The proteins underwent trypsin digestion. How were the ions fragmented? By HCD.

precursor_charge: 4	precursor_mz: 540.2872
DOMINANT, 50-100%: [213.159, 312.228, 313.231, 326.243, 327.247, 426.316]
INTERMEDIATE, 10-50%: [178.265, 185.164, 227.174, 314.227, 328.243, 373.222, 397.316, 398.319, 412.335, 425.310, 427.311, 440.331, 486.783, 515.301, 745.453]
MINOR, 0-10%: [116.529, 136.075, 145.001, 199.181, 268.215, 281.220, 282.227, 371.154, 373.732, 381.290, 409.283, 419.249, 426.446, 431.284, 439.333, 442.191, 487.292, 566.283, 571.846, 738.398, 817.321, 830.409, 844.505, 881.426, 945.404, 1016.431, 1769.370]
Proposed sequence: HRPIALGVQGLADTYM(ox)MLR
ID confidence: likely, 70%
Not ruled out: HRPIALGVQGLADTYMM(ox)LR [unlikely, 20%]
Localization is not certain.
Neutral mass: 2157.120 Da
Explained peaks for the leading candidate: 419.25 -> y3; 566.28 -> y4; 945.40 -> y7; 745.45 -> b7; 373.22 -> b7^2+; 844.51 -> b8; 486.78 -> b9^2+; 515.30 -> b10^2+; 571.85 -> b11^2+; 136.08 -> imm Y